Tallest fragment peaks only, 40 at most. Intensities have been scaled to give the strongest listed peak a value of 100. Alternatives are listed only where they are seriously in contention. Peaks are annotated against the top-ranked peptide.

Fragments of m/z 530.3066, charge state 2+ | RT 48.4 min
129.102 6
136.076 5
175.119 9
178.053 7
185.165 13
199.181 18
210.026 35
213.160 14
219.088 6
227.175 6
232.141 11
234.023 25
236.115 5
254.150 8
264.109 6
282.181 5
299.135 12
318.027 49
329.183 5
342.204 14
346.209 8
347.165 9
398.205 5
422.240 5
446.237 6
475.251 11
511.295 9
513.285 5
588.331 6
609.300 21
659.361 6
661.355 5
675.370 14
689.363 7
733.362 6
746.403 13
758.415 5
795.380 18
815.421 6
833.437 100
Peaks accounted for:
- 346.209: y3
- 475.251: y4
- 588.331: y5
- 675.370: y6
- 746.403: y7
- 833.437: y8
- 227.175: b2
- 129.102: y1-18
- 329.183: y3-17
- 815.421: y8-18
- 199.181: a2
Suggested sequence: LLSASLEQAK (secure)
Modified residues: none; Formula: C46H82N12O16; Explained intensity: 37%; Bond coverage: 6 of 9; Source protein: Uncharacterized protein (CHLRE_09g405500v5, A0A2K3DF70); Residues: 140-149; Protein's organism: Chlamydomonas reinhardtii; Neutral mass: 1058.599 Da; Specificity: one end was not made by the enzyme; Order not fixed by the main ion series: Q8-K10

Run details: Species: Chlamydomonas reinhardtii. The sample: material: isolated lipid droplets; treatment: nitrogen starvation; genotype: abhd1-2 knockout. Protein cleavage by trypsin. The measurements were made on Q Exactive HF.